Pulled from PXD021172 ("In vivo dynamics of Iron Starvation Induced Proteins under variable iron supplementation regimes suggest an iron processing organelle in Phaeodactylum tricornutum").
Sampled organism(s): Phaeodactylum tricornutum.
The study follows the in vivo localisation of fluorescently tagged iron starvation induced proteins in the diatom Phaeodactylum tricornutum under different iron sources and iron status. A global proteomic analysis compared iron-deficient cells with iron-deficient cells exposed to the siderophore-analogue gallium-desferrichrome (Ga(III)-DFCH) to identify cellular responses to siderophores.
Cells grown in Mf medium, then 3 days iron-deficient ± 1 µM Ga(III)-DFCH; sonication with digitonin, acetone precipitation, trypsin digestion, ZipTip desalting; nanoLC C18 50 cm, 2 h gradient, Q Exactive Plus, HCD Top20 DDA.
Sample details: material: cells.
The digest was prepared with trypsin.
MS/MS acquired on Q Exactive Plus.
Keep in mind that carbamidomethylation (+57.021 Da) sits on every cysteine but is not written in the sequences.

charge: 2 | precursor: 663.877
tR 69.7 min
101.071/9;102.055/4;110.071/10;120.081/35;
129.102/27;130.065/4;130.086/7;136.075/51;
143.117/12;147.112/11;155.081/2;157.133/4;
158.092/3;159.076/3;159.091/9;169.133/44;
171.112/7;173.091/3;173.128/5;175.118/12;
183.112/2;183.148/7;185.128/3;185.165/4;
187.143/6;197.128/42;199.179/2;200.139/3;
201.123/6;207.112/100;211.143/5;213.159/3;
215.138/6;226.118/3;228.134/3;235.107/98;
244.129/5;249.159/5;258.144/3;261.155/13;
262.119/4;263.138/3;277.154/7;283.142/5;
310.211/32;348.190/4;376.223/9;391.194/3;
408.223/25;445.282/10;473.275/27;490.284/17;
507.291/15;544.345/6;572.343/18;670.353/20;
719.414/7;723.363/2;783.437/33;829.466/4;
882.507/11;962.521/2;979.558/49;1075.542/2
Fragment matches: 207.112 is a2 | 235.107 is b2 | 136.075 is immonium Y | 979.558 is y8 | 169.133 is PV-28 internal | 197.128 is PV internal | 120.081 is immonium F | 783.437 is y6 | 310.211 is IPV internal | 473.275 is YIPV internal | 129.102 is y1-18 | 408.223 is y3 | 670.353 is y5 | 572.343 is PVLYV internal | 490.284 is y8(2+) | 507.291 is y4 | 261.155 is y2 | 147.112 is y1 | 882.507 is y7 | 376.223 is VLY internal | 130.086 is y1-17 | 277.154 is YI internal | 719.414 is PVLYVF internal | 183.148 is IP-28 internal | 244.129 is y2-17 | 211.143 is IP internal | 249.159 is YI-28 internal | 262.119 is FN internal | 185.165 is VL-28 internal | 348.190 is b3 | 263.138 is YV internal | 213.159 is VL internal | 391.194 is y3-17
Peptide: AYIPVLYVFNK
Probability correct: 99%
Formula: C67H99N13O15
Bonds covered: 9 of 10
Source protein: Uncharacterized protein (PHATRDRAFT_51277, B7GDU6)
Taxon: Phaeodactylum tricornutum
Order not fixed by the main ion series: A1-Y2